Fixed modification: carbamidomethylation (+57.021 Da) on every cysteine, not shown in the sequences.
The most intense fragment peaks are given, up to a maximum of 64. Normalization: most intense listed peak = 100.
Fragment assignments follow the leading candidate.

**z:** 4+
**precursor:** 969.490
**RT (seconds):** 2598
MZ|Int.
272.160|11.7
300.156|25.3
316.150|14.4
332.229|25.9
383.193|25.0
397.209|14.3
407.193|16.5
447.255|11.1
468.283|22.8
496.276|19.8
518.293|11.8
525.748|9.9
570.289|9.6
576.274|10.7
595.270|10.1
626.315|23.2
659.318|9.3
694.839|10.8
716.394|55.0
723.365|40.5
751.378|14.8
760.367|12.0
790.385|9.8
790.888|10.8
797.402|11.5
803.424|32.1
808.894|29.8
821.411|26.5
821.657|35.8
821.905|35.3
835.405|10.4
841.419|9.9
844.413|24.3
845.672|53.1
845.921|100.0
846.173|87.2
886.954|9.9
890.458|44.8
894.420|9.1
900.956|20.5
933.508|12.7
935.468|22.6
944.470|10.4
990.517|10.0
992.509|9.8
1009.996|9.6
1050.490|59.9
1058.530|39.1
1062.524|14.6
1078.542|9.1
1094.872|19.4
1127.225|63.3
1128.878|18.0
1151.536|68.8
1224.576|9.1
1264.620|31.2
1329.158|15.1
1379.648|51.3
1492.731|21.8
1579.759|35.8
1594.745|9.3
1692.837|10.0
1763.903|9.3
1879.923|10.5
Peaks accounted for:
y11+	1151.536
y33+++	1127.225
y10+	1050.490
y7+	716.394
y13+	1379.648
y9+	890.458
y15+	1579.759
y8+	803.424
y12+	1264.620
y3+	332.229
b3+	300.156
internal-LGPD	383.193
internal-PPDTSK	626.315
a5+	468.283
y14+	1492.731
b5+	496.276
y32+++	1094.872
internal-PPPD	407.193
y26++	1329.158
y31+++	1062.524
internal-SLD	316.150
b4+	397.209
y5+	518.293
a3+	272.160
y4+	447.255
y15++ isotope	790.888
y11++	576.274
internal-PPPDTS	595.270
y16+	1692.837
y10++	525.748
y15++	790.385
internal-PTADGK	570.289
Possible identities:
* EGIPVPPPDTSKPLGPDDAIDALSLDLTCSSPTADGKK | near certain, 99%
PTMs: only the fixed ones
Molecular formula: C167H272N42O61S
Matched intensity: 52%
Backbone bonds with an ion: 19 of 37
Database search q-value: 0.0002
Observed mass: 3873.931 Da

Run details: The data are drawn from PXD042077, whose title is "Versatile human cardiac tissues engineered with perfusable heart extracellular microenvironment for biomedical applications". Sample organism: Sus scrofa domesticus. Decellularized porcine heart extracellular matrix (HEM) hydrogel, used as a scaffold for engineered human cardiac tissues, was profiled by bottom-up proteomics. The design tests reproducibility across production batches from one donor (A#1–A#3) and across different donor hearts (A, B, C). The sample: material: decellularized heart extracellular matrix hydrogel. The protease here was trypsin. The mass spectrometer used was Q Exactive HF, with HCD as the fragmentation method.